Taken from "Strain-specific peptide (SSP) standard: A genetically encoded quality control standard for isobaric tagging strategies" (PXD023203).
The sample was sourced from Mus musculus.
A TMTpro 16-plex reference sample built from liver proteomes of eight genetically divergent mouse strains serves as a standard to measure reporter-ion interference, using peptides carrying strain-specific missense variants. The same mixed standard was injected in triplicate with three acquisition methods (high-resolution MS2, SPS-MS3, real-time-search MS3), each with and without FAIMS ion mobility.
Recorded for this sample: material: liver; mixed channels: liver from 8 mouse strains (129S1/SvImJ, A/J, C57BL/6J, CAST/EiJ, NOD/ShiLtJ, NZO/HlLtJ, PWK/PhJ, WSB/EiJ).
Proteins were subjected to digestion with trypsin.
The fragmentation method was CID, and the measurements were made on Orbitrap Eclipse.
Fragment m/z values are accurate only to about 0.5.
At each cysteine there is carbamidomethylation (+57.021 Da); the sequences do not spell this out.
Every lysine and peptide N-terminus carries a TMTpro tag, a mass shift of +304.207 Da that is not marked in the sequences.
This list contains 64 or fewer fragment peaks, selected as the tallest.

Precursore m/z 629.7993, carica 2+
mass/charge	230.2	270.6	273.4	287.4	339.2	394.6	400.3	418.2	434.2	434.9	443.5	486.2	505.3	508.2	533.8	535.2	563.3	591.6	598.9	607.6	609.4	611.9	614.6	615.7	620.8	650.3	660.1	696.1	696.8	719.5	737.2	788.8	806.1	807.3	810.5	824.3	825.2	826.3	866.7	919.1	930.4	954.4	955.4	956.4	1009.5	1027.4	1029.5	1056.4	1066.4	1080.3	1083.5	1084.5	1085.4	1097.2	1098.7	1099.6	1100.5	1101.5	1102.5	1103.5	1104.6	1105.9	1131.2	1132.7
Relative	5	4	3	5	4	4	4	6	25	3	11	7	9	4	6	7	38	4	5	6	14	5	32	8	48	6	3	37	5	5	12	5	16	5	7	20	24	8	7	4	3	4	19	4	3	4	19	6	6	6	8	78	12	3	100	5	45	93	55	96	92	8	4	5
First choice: EESSSMER (almost certain)
Mods: only the fixed ones | Chemical formula: C43[13C]7H84N12[15N]2O21S | Calculated mass: 1257.5832 Da | Matched intensity: 36% | Cleavages seen: 7 of 7 | Protein match: Major urinary protein 3 (Mup3, P04939) | Residues: 23-30 | Organism: Mus musculus | Precursor neutral mass: 1257.584 Da | Residues whose order the peaks leave open: none
Fragment ions: 418.2 -> y3-NH3, 434.2 -> b1, 505.3 -> y4-NH3, 535.2 -> a2, 563.3 -> b2, 609.4 -> y5, 620.8 -> p-H2O++, 650.3 -> b3, 696.1 -> y6, 737.2 -> b4, 806.1 -> b5-H2O, 824.3 -> b5, 825.2 -> y7, 826.3 -> y7 isotope, 955.4 -> b6, 956.4 -> b6 isotope, 1056.4 -> a7, 1066.4 -> b7-H2O, 1084.5 -> b7, 1085.4 -> b7 isotope